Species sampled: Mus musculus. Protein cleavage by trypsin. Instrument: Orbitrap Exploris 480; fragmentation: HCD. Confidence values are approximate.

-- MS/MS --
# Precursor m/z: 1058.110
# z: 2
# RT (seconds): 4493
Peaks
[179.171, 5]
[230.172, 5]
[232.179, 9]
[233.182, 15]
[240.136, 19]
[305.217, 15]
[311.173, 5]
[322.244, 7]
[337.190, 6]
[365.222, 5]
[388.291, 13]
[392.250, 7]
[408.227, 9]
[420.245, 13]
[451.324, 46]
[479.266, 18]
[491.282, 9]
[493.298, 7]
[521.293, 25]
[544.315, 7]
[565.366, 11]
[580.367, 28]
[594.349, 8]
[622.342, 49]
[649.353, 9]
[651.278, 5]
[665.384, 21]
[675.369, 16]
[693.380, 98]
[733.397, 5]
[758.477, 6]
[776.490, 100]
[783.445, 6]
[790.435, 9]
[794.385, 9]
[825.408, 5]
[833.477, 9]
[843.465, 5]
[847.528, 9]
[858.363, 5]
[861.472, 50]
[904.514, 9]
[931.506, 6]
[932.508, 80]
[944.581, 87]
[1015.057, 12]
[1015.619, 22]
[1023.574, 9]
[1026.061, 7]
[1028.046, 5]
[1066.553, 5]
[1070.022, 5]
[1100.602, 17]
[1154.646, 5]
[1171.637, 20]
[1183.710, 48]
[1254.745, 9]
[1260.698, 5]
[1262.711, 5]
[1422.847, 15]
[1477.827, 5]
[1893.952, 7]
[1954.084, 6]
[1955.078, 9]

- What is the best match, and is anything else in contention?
  [TMTpro]-SETAPAAPAAPAPVEK[TMTpro]
Confidence in the match: 99%
Next best: none in contention

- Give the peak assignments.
    240.136 internal-APA
  305.217 cleaved tag
  311.173 internal-APAA
  337.190 internal-PAAP
  365.222 internal-PAPV
  392.250 b1
  408.227 internal-PAAPA
  451.324 y1
  479.266 internal-PAAPAA
  493.298 a2
  521.293 b2
  580.367 y2
  594.349 a3
  622.342 b3
  665.384 a4
  675.369 b4-H2O
  693.380 b4
  758.477 y4-H2O
  776.490 y4
  790.435 b5
  833.477 a6
  843.465 b6-H2O
  847.528 y5
  861.472 b6
  904.514 a7
  932.508 b7
  944.581 y6
  1015.619 y7
  1100.602 b9
  1171.637 b10
  1183.710 y9
  1254.745 y10
  1422.847 y12

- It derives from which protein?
  Histone H1.3 (H1-3, P43277), residues 2 to 17.